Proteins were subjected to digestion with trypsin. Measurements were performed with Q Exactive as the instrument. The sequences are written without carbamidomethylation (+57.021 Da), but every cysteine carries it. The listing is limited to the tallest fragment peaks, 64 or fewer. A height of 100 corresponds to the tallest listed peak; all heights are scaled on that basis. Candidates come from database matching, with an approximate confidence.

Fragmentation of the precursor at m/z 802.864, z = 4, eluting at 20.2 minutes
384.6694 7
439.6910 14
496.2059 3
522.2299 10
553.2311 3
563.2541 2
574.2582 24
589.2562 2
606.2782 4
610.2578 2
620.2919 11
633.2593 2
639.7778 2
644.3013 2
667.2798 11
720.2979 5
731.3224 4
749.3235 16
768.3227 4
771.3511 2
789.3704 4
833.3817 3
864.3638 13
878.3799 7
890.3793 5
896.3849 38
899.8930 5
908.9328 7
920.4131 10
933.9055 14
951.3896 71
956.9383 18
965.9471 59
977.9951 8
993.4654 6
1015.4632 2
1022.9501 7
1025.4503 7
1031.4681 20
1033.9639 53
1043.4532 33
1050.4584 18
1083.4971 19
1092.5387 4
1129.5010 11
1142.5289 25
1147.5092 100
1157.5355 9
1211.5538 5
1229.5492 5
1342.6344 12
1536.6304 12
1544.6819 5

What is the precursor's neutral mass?
First m/z − 1.00728, then × 4: 3207.427 Da.

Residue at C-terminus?
Lysine (K)

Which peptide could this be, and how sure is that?
#1 HQTEGGGTQFVSLSDKGSNMPVSDEGEGETK	99%

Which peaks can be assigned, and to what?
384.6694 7 b8++
439.6910 14 b9-H2O++
496.2059 3 ?
522.2299 10 b10++
553.2311 3 b5
563.2541 2 b11-NH3++
574.2582 24 y11++
589.2562 2 ?
606.2782 4 b18+++
610.2578 2 b6
620.2919 11 y6
633.2593 2 ?
639.7778 2 y12++
644.3013 2 b19+++
667.2798 11 b7
720.2979 5 ?
731.3224 4 y7-H2O
749.3235 16 y7
768.3227 4 b8
771.3511 2 ?
789.3704 4 ?
833.3817 3 ?
864.3638 13 y8
878.3799 7 b9-H2O
890.3793 5 y17++
896.3849 38 b9
899.8930 5 ?
908.9328 7 b18++
920.4131 10 ?
933.9055 14 y18++
951.3896 71 y9
956.9383 18 b19-H2O++
965.9471 59 b19++
977.9951 8 ?
993.4654 6 ?
1015.4632 2 a10
1022.9501 7 b20-NH3++
1025.4503 7 b10-H2O
1031.4681 20 b20++
1033.9639 53 y20++
1043.4532 33 b10
1050.4584 18 y10
1083.4971 19 y21++
1092.5387 4 ?
1129.5010 11 y11-H2O
1142.5289 25 b11
1147.5092 100 y11
1157.5355 9 ?
1211.5538 5 b12-H2O
1229.5492 5 b12
1342.6344 12 b13
1536.6304 12 y15
1544.6819 5 b15

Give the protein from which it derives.
(thale cress) hypothetical protein (AT9943_LOCUS9247, A0A7G2EGW6), residues 368 to 398 (shared; other genes: 5).

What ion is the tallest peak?
That's y11 at m/z 1147.5092, in other words the last 11 residues (PVSDEGEGETK), charge 1+.

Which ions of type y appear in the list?
y6, y7, y8, y9, y10, y11, y12, y15, y17, y18, y20 and y21.